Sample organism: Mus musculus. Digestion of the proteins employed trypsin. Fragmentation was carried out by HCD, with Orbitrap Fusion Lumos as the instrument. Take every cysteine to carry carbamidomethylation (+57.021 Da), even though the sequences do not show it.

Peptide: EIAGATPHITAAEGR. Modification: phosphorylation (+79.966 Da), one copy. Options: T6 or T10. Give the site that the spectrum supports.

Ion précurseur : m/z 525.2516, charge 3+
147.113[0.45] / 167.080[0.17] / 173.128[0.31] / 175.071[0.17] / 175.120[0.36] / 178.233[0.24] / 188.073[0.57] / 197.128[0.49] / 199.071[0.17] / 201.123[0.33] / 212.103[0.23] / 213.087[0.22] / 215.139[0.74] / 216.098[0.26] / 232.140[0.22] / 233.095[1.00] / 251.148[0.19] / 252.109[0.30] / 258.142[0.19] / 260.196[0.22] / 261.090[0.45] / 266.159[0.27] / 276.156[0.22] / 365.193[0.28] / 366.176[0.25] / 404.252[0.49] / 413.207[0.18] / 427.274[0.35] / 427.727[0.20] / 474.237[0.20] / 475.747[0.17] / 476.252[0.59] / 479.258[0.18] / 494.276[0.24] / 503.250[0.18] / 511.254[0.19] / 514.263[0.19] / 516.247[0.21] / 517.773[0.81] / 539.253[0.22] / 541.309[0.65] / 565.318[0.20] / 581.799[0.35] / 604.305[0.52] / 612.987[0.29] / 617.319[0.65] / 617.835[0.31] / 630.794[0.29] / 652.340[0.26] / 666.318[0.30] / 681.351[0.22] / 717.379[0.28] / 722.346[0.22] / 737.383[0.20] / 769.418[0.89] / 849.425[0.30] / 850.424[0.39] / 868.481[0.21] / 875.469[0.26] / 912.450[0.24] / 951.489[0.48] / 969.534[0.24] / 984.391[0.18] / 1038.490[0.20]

T6 is the modified position, so the peptide reads EIAGAT(+79.97)PHITAAEGR. The ions y9++ at 476.252, y6+ at 604.305 and y9+ at 951.489 fit T6 and not T10.

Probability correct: 0.99
Fragment ions:
175.120,y1+
215.139,a2+
232.140,y2+
427.727,y8++
476.252,y9++
503.250,y5+
517.773,y10-H3PO4++
581.799,y12-H3PO4++
604.305,y6+
617.319,y13-H3PO4++
630.794,y12++
666.318,y13++
717.379,y7+
951.489,y9+